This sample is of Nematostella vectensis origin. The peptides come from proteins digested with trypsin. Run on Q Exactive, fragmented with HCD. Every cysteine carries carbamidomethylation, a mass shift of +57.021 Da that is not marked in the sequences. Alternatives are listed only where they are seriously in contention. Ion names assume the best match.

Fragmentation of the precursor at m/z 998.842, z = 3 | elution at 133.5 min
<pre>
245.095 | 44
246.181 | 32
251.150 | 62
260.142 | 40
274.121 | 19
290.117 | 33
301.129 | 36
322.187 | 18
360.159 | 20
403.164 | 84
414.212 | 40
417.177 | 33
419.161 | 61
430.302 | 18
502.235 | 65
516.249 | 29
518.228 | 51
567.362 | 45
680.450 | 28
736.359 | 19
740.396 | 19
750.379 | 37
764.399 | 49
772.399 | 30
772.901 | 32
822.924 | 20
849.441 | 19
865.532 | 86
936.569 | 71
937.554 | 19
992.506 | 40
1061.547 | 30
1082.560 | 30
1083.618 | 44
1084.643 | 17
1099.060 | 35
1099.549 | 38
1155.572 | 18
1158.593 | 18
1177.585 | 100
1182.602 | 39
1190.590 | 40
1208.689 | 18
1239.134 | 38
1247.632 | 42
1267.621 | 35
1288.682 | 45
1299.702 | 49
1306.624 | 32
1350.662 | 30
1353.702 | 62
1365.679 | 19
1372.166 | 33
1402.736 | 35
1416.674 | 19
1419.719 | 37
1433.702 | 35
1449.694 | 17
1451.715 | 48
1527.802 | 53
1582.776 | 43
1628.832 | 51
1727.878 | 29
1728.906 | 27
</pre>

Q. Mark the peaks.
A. [(246.18, "y2 +VK"), (430.30, "y4 +AI"), (567.36, "y5 +H"), (680.45, "y6 +I"), (865.53, "y8 +GQ"), (936.57, "y9 +A"), (1083.62, "y10 +F"), (1299.70, "y12 +SE"), (1527.80, "y14 +PM"), (764.40, "y14(2+)"), (1628.83, "y15 +T"), (1082.56, "y20(2+)"), (1182.60, "y22(2+) +AE"), (1239.13, "y23(2+) +L"), (1288.68, "y24(2+) +V"), (1402.74, "y26(2+) +VE"), (290.12, "b2 +(carb)-M(ox)V"), (419.16, "b3 +E"), (518.23, "b4 +V"), (1267.62, "b11"), (1449.69, "b13-18"), (322.19, "internal IHA"), (417.18, "internal TPMS")]

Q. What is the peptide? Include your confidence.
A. (carb)-M(ox)VEVLAEEAHVVTPMSEFAGQIHAIVK
Posterior probability: 0.85

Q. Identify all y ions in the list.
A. y2, y4, y5, y6, y8, y9, y10, y12, y14, y15, y20, y22, y23, y24 and y26.

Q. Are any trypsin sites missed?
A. None.

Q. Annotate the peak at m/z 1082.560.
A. The signal at m/z 1082.560 is annotated y20(2+): the last 20 residues (EAHVVTPMSEFAGQIHAIVK), charge 2+.